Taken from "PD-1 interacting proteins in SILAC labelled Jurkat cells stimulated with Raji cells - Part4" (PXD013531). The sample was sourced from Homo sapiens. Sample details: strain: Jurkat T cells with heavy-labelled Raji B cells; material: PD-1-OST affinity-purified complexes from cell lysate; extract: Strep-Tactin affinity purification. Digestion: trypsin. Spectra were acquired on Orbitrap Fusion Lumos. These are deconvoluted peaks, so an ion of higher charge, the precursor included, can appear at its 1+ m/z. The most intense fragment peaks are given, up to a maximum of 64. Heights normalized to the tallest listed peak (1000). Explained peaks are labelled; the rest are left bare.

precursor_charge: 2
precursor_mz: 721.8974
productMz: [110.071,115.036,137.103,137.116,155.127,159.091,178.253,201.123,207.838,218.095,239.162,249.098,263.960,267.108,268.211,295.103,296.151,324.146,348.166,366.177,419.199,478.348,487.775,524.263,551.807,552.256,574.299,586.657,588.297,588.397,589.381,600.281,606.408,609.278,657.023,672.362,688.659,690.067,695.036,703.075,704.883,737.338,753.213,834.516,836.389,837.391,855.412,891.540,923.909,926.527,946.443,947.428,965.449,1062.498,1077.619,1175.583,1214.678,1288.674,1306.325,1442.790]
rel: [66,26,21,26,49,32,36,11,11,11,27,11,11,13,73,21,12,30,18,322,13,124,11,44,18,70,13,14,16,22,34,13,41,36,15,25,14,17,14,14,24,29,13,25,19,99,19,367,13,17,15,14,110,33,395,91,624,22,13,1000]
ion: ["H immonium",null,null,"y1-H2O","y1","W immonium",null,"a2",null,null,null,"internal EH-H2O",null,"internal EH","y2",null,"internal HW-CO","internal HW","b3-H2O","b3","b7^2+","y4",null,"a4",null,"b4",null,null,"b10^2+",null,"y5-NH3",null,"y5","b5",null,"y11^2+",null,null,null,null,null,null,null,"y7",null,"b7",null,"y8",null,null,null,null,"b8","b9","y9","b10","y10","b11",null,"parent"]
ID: VEHWGLDQPLLK(+8) [99%]
PTMs: a heavy SILAC label on K12
Elemental formula: C61[13C]6H103N15[15N]2O18
Monoisotopic mass: 1441.7809 Da
Error: -0.5 ppm
Bonds covered: 10 of 11
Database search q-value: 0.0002
Source protein: HLA class II histocompatibility antigen, DP alpha 1 chain (HLA-DPA1, P20036)
Position in protein: 196-207
Precursor neutral mass: 1441.780 Da
Order taken from the database: L6-D7